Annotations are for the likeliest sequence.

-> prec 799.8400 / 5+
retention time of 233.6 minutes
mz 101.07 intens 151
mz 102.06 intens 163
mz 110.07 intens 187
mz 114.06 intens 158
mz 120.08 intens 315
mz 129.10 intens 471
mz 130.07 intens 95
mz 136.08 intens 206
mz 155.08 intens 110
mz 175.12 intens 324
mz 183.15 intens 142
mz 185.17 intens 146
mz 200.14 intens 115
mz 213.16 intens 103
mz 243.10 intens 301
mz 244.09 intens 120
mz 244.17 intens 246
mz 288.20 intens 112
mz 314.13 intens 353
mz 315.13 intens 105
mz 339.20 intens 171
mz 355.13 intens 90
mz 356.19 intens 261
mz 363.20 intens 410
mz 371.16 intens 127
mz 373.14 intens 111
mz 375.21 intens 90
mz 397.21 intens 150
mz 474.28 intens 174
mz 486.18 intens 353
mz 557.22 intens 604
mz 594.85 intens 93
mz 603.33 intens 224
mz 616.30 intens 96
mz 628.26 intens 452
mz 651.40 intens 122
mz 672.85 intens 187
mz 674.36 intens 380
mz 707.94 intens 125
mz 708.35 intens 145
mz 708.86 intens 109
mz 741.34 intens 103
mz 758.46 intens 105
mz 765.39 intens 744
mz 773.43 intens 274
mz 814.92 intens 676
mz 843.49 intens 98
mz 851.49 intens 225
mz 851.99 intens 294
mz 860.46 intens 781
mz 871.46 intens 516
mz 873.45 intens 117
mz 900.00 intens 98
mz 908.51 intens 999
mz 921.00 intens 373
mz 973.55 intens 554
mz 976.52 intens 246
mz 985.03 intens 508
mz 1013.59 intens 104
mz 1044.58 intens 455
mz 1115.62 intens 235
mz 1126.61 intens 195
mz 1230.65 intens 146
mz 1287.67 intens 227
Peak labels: {"y1": 175.12, "y3": 363.20, "y12++": 672.85, "y14++": 765.39, "y15++": 814.92, "y16++": 871.46, "y17++": 921.00, "y18++": 985.03, "b2": 213.16, "b10++": 594.85, "b11++": 651.40, "b12++": 707.94, "b13++": 758.46, "b15++": 851.49, "b16++": 908.51, "b18++": 1013.59, "y18-NH3++": 976.52, "b16-NH3++": 900.00, "a2": 185.17, "internal GP": 155.08, "internal EN": 244.09, "internal PLQ": 339.20, "immonium Q": 101.07, "immonium E": 102.06, "immonium H": 110.07, "immonium F": 120.08, "b15++ M+1": 851.99}
Interpretation: IVKHAFEIIHLLTGENPLQVLVNAIINSGPREDSTR isolated at M+1
Est. probability: 35%
Not ruled out: IVKHAFEIIHLLTGENPLQ[Deamidated]VLVNAIINSGPREDSTR (confidence 30%); IVKHAFEIIHLLTGEN[Deamidated]PLQVLVNAIINSGPREDSTR (confidence 25%)
Source protein: Small ribosomal subunit protein uS7 (RPS5, P46782); Taxon: Homo sapiens; Observed mass: 3994.164 Da (M+1 peak)

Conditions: Derived from Homo sapiens. Enzyme used for proteolysis: trypsin. Fragmentation method: HCD.